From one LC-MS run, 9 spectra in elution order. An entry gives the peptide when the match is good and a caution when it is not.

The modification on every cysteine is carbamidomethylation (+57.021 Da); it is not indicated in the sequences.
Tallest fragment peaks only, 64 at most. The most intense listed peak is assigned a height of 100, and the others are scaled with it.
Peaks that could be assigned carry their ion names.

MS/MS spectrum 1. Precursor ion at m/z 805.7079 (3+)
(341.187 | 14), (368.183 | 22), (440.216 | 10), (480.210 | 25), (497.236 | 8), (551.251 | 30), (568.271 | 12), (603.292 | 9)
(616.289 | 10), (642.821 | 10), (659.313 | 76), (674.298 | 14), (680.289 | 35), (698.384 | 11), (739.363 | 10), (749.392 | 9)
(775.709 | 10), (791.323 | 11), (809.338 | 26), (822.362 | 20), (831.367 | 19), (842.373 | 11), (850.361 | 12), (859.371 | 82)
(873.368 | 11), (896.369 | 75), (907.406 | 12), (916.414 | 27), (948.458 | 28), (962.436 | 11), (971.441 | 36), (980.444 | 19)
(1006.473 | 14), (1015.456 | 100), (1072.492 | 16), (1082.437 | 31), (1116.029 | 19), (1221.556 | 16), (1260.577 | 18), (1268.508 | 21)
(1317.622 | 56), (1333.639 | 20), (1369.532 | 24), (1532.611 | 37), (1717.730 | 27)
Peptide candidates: unassigned
Observed mass: 2414.102 Da

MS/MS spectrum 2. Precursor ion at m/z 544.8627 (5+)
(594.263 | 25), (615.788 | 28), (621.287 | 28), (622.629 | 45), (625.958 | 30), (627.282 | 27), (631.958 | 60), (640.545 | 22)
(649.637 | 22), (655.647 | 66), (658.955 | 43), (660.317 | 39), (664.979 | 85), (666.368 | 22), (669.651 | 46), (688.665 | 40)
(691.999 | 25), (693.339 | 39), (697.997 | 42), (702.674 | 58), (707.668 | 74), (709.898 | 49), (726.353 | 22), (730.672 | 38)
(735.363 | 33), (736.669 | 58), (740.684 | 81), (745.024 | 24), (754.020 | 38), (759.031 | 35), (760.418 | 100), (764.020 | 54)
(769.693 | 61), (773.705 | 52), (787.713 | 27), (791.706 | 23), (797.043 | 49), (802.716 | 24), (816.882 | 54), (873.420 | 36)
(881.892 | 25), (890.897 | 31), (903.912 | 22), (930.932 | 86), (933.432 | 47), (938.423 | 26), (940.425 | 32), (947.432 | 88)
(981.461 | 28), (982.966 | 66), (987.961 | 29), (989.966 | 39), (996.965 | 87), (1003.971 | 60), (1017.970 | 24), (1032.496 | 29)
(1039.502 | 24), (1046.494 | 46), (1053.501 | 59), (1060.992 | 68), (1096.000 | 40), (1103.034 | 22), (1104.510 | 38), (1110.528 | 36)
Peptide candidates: not identified
Observed mass: 2719.277 Da

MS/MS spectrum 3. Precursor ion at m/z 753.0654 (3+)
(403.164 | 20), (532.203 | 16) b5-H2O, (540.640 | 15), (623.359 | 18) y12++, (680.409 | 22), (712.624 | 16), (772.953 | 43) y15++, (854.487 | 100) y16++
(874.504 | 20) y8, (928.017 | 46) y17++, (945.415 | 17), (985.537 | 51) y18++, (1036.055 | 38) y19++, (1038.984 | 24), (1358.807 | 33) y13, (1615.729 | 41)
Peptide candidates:
1. ADTDFYSVLGVSKNATKAEIK (probable, 90%)
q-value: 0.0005 | Observed mass: 2256.174 Da

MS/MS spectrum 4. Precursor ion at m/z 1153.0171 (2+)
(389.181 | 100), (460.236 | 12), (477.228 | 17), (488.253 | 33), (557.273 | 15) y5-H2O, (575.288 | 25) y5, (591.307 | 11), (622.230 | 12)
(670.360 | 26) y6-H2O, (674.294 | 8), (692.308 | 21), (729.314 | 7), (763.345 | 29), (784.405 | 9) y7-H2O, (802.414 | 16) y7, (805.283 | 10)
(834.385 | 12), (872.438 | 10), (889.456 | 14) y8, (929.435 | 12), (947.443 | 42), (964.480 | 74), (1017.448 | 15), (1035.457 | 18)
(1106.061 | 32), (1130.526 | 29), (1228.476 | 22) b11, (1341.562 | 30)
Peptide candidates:
1. NEPDVDDKDEASTSNLEPAMK (possible, 60%)
2. anything else (possible, 40%)
Observed mass: 2304.020 Da

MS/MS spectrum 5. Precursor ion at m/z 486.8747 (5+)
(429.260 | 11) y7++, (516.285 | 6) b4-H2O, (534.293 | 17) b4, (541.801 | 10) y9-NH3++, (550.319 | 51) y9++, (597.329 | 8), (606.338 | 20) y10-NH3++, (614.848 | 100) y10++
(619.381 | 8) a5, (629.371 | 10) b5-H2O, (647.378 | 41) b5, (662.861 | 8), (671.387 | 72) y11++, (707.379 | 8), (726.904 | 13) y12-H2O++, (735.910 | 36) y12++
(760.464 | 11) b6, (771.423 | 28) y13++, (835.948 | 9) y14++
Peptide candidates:
1. KYIELLEAEIEELNRQVGRK (probable, 90%)
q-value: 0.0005 | Observed mass: 2429.337 Da

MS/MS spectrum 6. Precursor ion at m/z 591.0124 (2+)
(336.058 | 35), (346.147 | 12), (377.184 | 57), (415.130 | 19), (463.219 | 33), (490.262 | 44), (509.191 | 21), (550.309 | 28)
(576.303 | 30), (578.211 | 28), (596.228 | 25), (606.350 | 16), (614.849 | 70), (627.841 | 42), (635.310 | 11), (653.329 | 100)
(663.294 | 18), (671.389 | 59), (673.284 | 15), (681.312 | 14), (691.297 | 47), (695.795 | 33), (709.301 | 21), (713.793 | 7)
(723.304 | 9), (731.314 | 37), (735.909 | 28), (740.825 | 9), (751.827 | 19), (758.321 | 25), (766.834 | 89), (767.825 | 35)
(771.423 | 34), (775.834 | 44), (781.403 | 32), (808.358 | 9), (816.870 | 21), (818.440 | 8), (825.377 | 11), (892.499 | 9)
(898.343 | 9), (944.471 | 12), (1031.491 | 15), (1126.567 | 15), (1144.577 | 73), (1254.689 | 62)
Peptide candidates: not identified
Observed mass: 1180.010 Da

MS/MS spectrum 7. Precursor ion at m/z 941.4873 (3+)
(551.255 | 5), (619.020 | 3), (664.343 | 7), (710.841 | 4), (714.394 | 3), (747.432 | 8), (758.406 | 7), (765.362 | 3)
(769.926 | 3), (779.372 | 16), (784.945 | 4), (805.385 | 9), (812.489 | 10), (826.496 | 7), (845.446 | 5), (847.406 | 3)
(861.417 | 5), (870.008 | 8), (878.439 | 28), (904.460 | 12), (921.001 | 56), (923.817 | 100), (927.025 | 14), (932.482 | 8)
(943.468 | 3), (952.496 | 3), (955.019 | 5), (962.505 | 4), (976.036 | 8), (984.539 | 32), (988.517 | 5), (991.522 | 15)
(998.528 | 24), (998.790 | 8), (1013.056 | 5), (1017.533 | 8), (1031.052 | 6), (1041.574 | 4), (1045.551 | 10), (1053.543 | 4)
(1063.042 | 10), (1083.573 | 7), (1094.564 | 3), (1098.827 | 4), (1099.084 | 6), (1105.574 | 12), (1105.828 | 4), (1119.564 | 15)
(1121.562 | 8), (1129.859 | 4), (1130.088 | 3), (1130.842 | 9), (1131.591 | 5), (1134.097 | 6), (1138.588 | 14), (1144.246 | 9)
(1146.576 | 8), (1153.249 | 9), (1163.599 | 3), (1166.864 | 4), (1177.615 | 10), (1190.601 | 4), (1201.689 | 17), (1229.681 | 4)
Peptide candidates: unassigned
Observed mass: 2821.440 Da

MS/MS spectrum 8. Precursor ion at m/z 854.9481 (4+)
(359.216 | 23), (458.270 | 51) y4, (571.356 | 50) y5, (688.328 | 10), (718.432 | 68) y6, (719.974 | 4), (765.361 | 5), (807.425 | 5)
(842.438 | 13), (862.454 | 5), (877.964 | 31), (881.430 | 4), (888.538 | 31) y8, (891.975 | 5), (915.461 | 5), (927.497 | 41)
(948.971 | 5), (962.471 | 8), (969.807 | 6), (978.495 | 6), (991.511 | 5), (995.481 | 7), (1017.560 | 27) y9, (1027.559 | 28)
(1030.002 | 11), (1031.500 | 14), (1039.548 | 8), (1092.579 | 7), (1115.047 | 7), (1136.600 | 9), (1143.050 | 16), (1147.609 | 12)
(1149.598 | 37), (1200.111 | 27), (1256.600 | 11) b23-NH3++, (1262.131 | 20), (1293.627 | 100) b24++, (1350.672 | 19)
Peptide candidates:
1. STILDM(ox)AGTFSDKRLFFGGPLEEGLFLVSPR (possible, 60%)
2. anything else (possible, 40%)
Observed mass: 3415.763 Da

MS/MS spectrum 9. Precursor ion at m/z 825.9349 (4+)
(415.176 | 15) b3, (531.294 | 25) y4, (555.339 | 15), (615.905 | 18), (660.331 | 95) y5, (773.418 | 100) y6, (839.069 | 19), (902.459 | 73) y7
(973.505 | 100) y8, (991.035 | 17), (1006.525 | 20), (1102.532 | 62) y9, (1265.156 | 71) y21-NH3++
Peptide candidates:
1. WNNVSGPEKIDAKKYIELLEAEIEELNR (probable, 90%)
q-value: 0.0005 | Observed mass: 3299.710 Da

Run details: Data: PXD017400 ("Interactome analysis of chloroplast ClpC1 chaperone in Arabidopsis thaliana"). The sample was prepared from Arabidopsis thaliana. The sample: material: rosette leaf, StrepTactin affinity eluate. The proteins had been digested by trypsin. Mass spectrometer: Q Exactive.